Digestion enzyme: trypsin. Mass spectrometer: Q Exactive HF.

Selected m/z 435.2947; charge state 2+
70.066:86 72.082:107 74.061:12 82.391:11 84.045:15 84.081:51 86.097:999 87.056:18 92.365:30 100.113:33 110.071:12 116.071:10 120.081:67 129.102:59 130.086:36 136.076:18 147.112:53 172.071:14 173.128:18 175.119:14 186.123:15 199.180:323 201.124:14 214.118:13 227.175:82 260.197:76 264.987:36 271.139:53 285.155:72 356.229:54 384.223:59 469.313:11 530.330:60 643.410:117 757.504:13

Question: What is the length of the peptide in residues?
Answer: The peptide is 8 residues long.

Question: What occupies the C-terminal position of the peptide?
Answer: Lysine, symbol K.

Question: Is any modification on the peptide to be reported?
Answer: The answer is no.

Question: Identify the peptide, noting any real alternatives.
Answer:
1) LLLGNVLK: probable

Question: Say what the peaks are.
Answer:
  147.112 y1
  260.197 y2
  530.330 y5
  643.410 y6
  227.175 b2
  129.102 y1-H2O
  130.086 y1-NH3
  199.180 a2
  172.071 internal GN
  186.123 internal NV-CO
  214.118 internal NV
  271.139 internal GNV
  285.155 internal LGN
  384.223 internal LGNV
  72.082 imm. V
  84.081 imm. K-NH3
  86.097 imm. L/I
  87.056 imm. N

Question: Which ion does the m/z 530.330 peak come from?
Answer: Ion y5 is the peak at m/z 530.330: the last 5 residues (GNVLK), charge 1+.